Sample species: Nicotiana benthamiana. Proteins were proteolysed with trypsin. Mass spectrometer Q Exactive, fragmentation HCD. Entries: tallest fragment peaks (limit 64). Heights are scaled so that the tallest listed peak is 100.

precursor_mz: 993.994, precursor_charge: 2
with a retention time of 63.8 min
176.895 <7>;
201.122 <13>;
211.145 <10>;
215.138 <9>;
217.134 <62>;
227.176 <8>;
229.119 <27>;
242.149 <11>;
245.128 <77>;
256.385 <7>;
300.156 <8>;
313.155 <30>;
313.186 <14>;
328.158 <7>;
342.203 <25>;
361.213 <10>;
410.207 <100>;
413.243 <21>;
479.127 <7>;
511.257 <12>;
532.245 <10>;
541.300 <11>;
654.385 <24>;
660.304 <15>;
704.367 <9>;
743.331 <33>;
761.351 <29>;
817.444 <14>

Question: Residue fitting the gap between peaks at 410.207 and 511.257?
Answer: Spacing 101.050 -> threonine (T), residue mass 101.048.

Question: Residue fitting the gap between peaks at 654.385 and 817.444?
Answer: The distance between the peaks is 163.059, which fits the residue mass of tyrosine (Y), 163.063.

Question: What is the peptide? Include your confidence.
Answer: {"DLLAQLYPSFAEGATPFF": 0.99}

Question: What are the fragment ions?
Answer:
a2	201.12
int. PF-CO	217.13
int. LL	227.18
b2	229.12
int. QL	242.15
int. PF	245.13
y2	313.16
int. LAQ	313.19
b3	342.20
y3	410.21
b4	413.24
y4	511.26
int. PSFAE	532.25
b5	541.30
b6	654.39
b7	817.44

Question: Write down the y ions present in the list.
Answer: y2, y3 and y4.

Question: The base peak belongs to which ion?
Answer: m/z 410.207 is assigned as y3, that is, the last 3 residues (PFF), charge 1+.

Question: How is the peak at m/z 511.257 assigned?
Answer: m/z 511.257 is labelled y4, which refers to the last 4 residues (TPFF), charge 1+.